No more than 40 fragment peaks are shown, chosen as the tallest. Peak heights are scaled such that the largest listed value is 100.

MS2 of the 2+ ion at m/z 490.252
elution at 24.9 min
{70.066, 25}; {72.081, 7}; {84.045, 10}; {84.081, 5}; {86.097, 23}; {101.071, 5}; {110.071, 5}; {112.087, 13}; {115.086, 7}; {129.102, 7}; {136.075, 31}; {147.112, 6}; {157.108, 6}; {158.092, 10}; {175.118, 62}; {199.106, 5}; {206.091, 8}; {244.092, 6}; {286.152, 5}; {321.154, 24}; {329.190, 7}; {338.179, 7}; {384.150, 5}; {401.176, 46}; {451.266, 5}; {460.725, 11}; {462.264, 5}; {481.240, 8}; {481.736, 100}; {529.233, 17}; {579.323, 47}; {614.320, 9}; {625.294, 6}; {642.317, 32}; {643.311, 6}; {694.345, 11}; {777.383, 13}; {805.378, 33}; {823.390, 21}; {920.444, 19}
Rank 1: REDQIYR - confident, 99%
Formula: C41H66N14O14; Matched intensity: 82%; Taxon: Homo sapiens; Measured neutral mass: 978.489 Da; Specificity: one end was not made by the enzyme
Peaks accounted for:
y1: 175.12
y2: 338.18
y3: 451.27
y4: 579.32
y5: 694.35
y6: 823.39
b2: 286.15
b3: 401.18
b4: 529.23
b5: 642.32
b6: 805.38
y1-H2O: 157.11
y1-NH3: 158.09
y2-NH3: 321.15
b3-NH3: 384.15
b5-NH3: 625.29
a5: 614.32
a6: 777.38
parent-H2O++: 481.24
parent-NH3++: 481.74
int DQ: 244.09
imm E-H2O: 84.05
imm L/I: 86.10
imm Q: 101.07
imm R-NH3: 112.09
imm Y: 136.08

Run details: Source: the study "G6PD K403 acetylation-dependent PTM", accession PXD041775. Sample source (organism): Homo sapiens. The sample: strain: HEK293T; material: immunoprecipitated Flag-tagged G6PD (gel band); extract: anti-Flag immunoprecipitation, in-gel tryptic digest. Peptides were produced with trypsin as the protease. Spectra from Q Exactive, fragmentation method HCD.